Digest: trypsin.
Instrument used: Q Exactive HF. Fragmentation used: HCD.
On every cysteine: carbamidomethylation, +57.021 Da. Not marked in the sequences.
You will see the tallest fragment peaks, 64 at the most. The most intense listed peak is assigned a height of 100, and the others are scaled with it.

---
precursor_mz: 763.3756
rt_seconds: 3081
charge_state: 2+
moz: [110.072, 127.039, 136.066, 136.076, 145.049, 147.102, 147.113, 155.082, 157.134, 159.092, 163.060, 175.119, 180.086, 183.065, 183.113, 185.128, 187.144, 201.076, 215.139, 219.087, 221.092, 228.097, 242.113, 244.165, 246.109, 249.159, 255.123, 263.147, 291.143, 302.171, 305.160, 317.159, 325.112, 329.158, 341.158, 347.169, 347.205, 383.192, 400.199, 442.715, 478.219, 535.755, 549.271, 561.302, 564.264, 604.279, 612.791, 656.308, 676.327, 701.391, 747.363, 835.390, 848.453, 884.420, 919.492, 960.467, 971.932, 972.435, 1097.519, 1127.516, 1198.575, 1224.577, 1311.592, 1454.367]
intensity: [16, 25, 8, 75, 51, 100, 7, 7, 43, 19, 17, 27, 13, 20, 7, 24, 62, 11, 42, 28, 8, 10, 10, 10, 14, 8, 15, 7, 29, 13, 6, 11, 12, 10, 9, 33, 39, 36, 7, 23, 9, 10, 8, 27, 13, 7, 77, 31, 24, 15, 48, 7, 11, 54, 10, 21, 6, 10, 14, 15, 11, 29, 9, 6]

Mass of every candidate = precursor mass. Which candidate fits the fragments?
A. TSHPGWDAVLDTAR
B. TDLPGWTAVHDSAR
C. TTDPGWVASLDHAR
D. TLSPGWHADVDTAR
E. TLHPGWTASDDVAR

Final answer: D, TLSPGWHADVDTAR. Series b and y, matched ions: 3 for A, 2 for B, 2 for C, 15 for D and 5 for E.

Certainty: 99%
Interpreted peaks: 175.12 is y1 | 347.21 is y3 | 561.30 is y5 | 676.33 is y6 | 747.36 is y7 | 884.42 is y8 | 442.72 is y8 2+ | 535.76 is y9 2+ | 1127.52 is y10 | 564.26 is y10 2+ | 1224.58 is y11 | 612.79 is y11 2+ | 656.31 is y12 2+ | 215.14 is b2 | 302.17 is b3 | 604.28 is y11-NH3 2+ | 187.14 is a2 | 155.08 is internal PG | 242.11 is internal SPG | 341.16 is internal PGW | 478.22 is internal PGWH | 110.07 is imm H | 159.09 is imm W